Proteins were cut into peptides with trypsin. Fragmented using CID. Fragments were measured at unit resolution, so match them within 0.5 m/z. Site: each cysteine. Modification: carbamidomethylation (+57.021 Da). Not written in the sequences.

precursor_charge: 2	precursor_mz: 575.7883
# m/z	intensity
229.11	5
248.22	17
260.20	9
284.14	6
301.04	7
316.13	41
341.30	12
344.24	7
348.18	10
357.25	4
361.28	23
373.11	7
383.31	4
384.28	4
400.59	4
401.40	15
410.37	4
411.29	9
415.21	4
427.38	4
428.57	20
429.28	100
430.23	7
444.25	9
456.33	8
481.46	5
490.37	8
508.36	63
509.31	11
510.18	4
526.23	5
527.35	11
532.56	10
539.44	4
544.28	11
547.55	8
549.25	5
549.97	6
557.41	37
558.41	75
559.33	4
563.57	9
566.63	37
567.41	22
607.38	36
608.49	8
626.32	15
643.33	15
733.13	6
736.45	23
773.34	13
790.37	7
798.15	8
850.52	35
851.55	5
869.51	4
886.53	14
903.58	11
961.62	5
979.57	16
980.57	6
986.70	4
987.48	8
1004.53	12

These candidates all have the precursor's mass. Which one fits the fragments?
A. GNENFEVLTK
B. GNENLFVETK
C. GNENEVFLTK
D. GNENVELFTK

Answer: C

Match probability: 0.99
Peak identities: y2 +TK (248.22); y3 +L (361.28); y4 +F (508.36); y5 +V (607.38); y6 +E (736.45); y7 +N (850.52); y8 +E (979.57); b3 +GNE (301.04); b4 +N (415.21); b5 +E (544.28); b6 +V (643.33); b7 +F (790.37); b8 +L (903.58); b9 +T (1004.53); y3-NH3 (344.24); y8-H2O (961.62); b3-NH3 (284.14); b5-H2O (526.23); b6-NH3 (626.32); b7-NH3 (773.34); b8-NH3 (886.53); b9-NH3 (987.48); y4-H2O or y8 2+ (490.37); precursor-H2O 2+ (566.63); y4 13C (509.31); y5 13C (608.49); y7 13C (851.55); y8 13C (980.57)